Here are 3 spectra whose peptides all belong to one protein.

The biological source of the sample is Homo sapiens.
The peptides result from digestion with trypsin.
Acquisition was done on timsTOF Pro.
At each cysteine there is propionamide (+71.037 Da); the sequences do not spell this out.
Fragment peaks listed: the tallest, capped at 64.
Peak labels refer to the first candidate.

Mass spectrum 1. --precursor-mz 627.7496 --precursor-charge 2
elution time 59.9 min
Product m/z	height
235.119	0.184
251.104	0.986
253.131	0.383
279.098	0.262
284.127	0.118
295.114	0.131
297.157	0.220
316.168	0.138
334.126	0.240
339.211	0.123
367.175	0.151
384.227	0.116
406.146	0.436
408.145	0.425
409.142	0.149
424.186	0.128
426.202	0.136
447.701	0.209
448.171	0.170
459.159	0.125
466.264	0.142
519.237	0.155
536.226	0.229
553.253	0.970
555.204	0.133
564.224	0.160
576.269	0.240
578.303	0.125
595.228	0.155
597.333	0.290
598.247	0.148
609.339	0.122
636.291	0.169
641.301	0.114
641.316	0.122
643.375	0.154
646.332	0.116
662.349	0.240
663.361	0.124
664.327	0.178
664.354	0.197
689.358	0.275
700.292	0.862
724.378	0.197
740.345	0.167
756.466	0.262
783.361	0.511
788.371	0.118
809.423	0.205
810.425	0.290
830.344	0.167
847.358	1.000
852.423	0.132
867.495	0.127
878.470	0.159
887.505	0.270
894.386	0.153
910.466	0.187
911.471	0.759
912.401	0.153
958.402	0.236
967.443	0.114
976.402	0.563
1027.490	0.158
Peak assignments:
y2-H2O	235.119
a2	251.104
y2	253.131
b2	279.098
internal FM[Oxidation]	295.114
internal M[Oxidation]W	334.126
y3	367.175
b3	408.145
y6++	424.186
internal M[Oxidation]WN	448.171
y4-NH3	536.226
y4	553.253
b4	555.204
y5-CH4SO	636.291
y5	700.292
y6-CH4SO	783.361
y6	847.358
y7-CH4SO	912.401
y7-H2O	958.402
y7	976.402
Sequence: DYEFM[Oxidation]WNPH (near certain)

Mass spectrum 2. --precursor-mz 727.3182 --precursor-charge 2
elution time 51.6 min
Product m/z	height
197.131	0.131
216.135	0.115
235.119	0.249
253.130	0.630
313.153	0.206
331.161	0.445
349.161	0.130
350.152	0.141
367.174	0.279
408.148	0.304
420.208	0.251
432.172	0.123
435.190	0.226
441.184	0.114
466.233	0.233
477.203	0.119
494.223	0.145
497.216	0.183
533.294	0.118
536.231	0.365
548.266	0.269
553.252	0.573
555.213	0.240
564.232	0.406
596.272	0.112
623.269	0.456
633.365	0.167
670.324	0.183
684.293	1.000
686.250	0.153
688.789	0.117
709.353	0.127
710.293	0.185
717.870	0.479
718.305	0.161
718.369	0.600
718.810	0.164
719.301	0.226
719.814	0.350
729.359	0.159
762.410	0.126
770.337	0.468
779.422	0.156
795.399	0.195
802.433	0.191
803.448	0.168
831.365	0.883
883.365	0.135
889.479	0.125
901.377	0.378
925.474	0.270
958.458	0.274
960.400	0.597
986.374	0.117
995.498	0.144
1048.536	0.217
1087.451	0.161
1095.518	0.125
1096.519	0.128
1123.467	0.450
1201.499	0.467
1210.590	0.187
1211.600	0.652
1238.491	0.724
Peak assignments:
b2	216.135
y2-H2O	235.119
y2	253.130
b3-H2O	313.153
b3	331.161
y3-H2O	349.161
y3-NH3	350.152
y3	367.174
internal MWN	432.172
a4	466.233
b4-NH3	477.203
b4	494.223
y4-NH3	536.231
y4	553.252
b5	623.269
y5	684.293
parent-H2O++	718.305
parent-NH3++	718.810
b6	770.337
y6	831.365
b7-H2O	883.365
b7	901.377
y7	960.400
b8	1087.451
y8	1123.467
b9	1201.499
y9	1238.491
Sequence: SKDYEFMWNPH (near certain)

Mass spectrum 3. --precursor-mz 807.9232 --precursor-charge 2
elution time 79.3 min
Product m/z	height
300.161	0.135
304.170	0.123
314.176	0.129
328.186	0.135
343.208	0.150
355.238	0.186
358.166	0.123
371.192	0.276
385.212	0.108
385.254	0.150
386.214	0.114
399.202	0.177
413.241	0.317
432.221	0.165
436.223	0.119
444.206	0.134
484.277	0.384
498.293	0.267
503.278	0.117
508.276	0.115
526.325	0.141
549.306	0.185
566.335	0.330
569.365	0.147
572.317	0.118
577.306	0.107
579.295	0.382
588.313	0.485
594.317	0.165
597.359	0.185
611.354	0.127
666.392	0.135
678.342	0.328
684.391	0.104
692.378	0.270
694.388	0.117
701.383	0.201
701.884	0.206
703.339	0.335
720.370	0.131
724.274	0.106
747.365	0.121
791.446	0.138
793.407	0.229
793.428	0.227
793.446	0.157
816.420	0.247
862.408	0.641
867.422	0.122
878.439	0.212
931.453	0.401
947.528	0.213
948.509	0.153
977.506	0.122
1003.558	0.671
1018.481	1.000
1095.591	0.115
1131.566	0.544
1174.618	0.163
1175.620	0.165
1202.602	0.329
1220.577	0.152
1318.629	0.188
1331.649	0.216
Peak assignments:
internal AVEA	371.192
b4	413.241
b5	484.277
a6	569.365
y6	588.313
b6	597.359
b7-H2O	666.392
b7	684.391
y7	703.339
y8	816.420
y9	931.453
y10	1018.481
y11	1131.566
y12	1202.602
y13	1331.649
Sequence: LAVEALSS[Formyl]LDGDLAGR (very likely)

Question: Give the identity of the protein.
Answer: Creatine kinase B-type (CKB, P12277).

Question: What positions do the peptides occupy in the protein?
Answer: LAVEALSSLDGDLAGR (157-172), SKDYEFMWNPH (266-276), DYEFMWNPH (268-276).

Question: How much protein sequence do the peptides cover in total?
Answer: That is 27 of 381 residues, so 7%.